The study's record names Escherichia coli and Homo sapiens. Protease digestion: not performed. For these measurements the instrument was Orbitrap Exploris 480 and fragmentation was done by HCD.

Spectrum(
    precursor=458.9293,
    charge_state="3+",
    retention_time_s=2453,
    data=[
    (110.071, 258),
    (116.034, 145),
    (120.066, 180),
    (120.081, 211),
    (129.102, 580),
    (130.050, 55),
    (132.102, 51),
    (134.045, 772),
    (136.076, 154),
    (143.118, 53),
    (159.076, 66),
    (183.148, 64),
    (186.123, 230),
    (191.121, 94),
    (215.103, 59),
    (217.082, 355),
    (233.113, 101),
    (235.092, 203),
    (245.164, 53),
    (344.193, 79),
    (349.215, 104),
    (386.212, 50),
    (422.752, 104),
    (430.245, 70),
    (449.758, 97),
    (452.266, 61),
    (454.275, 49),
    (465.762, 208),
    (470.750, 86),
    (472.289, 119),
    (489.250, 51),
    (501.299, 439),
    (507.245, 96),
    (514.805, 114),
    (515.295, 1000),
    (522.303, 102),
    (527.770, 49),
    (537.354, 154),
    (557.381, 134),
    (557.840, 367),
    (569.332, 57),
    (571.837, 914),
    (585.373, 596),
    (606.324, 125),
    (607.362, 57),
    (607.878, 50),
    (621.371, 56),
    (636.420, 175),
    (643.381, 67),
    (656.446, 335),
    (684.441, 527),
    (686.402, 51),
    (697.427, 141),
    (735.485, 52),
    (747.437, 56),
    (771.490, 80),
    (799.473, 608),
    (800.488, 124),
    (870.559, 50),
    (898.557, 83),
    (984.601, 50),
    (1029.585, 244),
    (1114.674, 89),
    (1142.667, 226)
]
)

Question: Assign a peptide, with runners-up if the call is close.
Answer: TGGKYVPRAVLVD
Certainty: near certain

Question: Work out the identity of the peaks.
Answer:
y1-18: 116.034
y1: 134.045
imm(Y): 136.076
b2: 159.076
y2-18: 215.103
y2: 233.113
b4: 344.193
b8(2+): 430.245
b9(2+): 465.762
b5-18: 489.250
b10(2+): 515.295
internal PRAVL: 537.354
b11(2+): 571.837
b6: 606.324
b12(2+): 621.371
internal PRAVLV: 636.420
b10: 1029.585
a11: 1114.674
b11: 1142.667

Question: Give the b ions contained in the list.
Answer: b2, b4, b6, b8, b9, b10, b11 and b12.

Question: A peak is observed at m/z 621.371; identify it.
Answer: At m/z 621.371 the ion is b12(2+), which denotes the first 12 residues (TGGKYVPRAVLV), charge 2+.